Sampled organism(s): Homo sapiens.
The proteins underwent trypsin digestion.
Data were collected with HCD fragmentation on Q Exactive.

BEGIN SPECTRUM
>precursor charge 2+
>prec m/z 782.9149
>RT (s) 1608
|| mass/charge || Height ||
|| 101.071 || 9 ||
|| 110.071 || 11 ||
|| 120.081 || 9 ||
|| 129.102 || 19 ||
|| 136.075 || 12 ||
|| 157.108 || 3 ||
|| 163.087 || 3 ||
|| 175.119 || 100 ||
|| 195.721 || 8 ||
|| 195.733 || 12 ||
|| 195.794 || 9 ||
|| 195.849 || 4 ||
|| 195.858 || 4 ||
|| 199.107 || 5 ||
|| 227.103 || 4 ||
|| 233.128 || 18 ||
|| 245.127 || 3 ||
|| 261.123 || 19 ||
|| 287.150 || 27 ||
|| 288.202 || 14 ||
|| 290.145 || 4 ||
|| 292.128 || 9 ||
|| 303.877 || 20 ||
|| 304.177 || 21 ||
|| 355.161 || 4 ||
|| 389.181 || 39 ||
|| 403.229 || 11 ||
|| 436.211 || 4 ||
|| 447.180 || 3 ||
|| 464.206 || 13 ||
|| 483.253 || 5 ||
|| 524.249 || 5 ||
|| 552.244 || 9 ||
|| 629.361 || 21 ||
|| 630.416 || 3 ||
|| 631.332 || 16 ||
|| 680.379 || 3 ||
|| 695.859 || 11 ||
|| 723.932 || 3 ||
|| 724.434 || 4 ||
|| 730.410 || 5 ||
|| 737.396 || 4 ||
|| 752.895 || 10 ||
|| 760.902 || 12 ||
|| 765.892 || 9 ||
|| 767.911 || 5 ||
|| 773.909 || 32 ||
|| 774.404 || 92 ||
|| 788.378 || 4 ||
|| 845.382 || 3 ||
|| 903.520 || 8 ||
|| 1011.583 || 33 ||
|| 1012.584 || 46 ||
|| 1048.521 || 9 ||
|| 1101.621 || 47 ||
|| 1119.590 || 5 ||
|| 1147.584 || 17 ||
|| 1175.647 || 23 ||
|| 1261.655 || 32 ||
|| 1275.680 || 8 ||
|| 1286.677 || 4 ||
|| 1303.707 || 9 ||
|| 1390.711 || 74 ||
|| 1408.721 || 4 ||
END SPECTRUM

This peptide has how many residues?
It has 13 residues.

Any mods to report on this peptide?
Yes (carbamidomethylation on C3).

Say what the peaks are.
175.119: y1 +R; 290.145: y2 +D; 903.520: y8; 1101.621: y10 +PT; 1261.655: y11 +C(+57.02); 631.332: y11^2+; 304.177: b2 +FR; 464.206: b3 +C(+57.02); 1048.521: b9; 1147.584: b10 +V; 1275.680: b11 +K; 1390.711: b12 +D; 695.859: b12^2+; 157.108: y1-H2O; 287.150: b2-NH3; 447.180: b3-NH3; 436.211: a3; 1119.590: a10; 773.909: precursor-H2O^2+; 774.404: precursor-NH3^2+; 199.107: internal PT; 120.081: Imm-F

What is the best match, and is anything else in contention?
FRC(+57.02)PTSLSVVKDR (0.99)
Likely interfering peptide: PYQYPALTPEQKK/2 at m/z 781.91, with 261.123: b2; 389.181: b3; 552.244: b4; 629.361: y5; 730.410: y6; 1011.583: y9